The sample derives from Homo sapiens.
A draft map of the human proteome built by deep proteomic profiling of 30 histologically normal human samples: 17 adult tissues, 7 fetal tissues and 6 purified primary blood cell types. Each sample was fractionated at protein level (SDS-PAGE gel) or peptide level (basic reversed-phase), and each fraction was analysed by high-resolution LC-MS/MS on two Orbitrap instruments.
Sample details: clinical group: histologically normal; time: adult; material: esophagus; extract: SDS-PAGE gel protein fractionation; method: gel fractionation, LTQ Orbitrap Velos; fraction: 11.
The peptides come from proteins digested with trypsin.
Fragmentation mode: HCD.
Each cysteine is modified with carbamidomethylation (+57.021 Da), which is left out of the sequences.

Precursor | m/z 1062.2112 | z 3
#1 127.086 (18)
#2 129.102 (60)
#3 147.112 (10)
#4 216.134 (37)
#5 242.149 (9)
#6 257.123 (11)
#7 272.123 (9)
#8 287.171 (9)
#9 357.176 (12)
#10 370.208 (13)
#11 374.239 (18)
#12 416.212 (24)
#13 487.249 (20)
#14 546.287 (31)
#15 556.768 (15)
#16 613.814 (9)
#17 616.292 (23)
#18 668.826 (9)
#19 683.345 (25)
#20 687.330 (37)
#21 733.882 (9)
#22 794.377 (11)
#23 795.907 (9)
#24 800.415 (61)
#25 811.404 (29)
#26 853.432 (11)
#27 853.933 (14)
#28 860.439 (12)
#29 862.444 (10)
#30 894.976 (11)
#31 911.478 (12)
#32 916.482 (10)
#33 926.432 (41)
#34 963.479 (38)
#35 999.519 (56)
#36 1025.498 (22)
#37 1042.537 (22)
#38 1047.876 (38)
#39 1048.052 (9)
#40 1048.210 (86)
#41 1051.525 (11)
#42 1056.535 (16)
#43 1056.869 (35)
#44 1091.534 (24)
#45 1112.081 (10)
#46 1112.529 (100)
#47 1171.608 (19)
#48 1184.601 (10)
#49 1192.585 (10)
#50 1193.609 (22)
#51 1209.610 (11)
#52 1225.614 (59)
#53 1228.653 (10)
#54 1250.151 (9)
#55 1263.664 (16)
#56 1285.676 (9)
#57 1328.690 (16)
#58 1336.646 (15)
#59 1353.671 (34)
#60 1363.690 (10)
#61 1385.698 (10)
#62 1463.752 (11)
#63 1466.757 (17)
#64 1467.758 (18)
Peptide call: SKAEAEALYQTK(+43.01)VQQLQISVDQHGDNLK
Reliability: confident
Not ruled out: none
PTMs: carbamylation on K12
Elemental formula: C136H222N40O48
Calculated monoisotopic mass: 3183.6160 Da
Precursor error: -1.3 ppm
Backbone bonds with an ion: 23 of 27
Protein match: Keratin, type II cytoskeletal 4 (KRT4, P19013)
Location: 322-349
Species: Homo sapiens
Residues the ladder does not order: S1-K2, V13-Q14, G24-D25, N26-L27
Ion assignments: [(1112.529, "y10"), (800.415, "b8"), (129.102, "y1-H2O"), (1225.614, "y11"), (926.432, "y8"), (963.479, "b9"), (216.134, "b2"), (687.330, "b7"), (1056.869, "p-NH3^3+ isotope"), (1353.671, "y12"), (546.287, "y5"), (811.404, "y7"), (683.345, "y6"), (1091.534, "b10"), (416.212, "b4"), (616.292, "b6"), (1025.498, "y9"), (487.249, "b5"), (374.239, "y3"), (1467.758, "y13 isotope"), (1466.757, "y13"), (1056.535, "p-NH3^3+"), (1336.646, "y12-NH3"), (556.768, "y10^2+"), (853.933, "y15-NH3^2+ isotope"), (370.208, "QQL internal"), (911.478, "y16^2+"), (853.432, "y15-NH3^2+"), (794.377, "y7-NH3"), (257.123, "QQ internal"), (1192.585, "b11"), (1363.690, "b12"), (147.112, "y1"), (1184.601, "y20-NH3^2+"), (916.482, "b16^2+"), (733.882, "y13^2+"), (272.123, "AEA internal"), (795.907, "b14^2+"), (242.149, "QL internal"), (668.826, "y12-NH3^2+"), (287.171, "b3")]